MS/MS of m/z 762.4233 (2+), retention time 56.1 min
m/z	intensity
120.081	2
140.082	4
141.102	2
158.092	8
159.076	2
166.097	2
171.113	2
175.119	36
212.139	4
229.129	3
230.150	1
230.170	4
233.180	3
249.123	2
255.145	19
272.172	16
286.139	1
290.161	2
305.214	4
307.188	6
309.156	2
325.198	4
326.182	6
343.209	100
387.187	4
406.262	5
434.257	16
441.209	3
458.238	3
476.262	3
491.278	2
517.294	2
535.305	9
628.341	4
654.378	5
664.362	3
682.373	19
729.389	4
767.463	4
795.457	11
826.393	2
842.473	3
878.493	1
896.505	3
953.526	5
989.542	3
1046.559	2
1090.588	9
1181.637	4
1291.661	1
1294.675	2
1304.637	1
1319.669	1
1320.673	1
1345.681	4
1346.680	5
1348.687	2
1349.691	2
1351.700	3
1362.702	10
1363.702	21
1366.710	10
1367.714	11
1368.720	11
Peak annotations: y1 +R 175.119, y2 +P 272.172, y3 +A 343.209, y4 +D 458.238, y6 +GL 628.341, y7 +T 729.389, y8 +I 842.473, y9 +F 989.542, y10 +T 1090.588, b1 +(+304.21)-E 434.257, b2 +T 535.305, b3 +F 682.373, b4 +I 795.457, b5 +T 896.505, b6 +G 953.526, b8 +LD 1181.637, y1-NH3 158.092, y2-NH3 255.145, y3-H2O 325.198, y3-NH3 326.182, y4-NH3 441.209, b2-H2O 517.294, b3-H2O 664.362, b5-H2O 878.493, a1 406.262, a3 654.378, a4 767.463, int(TG) 159.076, int(GL) 171.113, int(TF) 249.123, int(GLD) 286.139, int(TGLD) 387.187, imm(F) 120.081, cleaved tag 305.214
Peptide matches:
  (+304.21)-ETFITGLDAPR, confident
Chemical formula: C62[13C]7H111N15[15N]2O21 | Calculated mass: 1522.8316 Da | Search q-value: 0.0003 | Observed mass: 1522.832 Da | Order not fixed by the main ion series: none

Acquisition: The sample was obtained from Rattus norvegicus. Sample conditions: material: whole brain. The protein sample was treated with trypsin for digestion. The peptide ions were fragmented by HCD; the mass spectrometer was Orbitrap Fusion.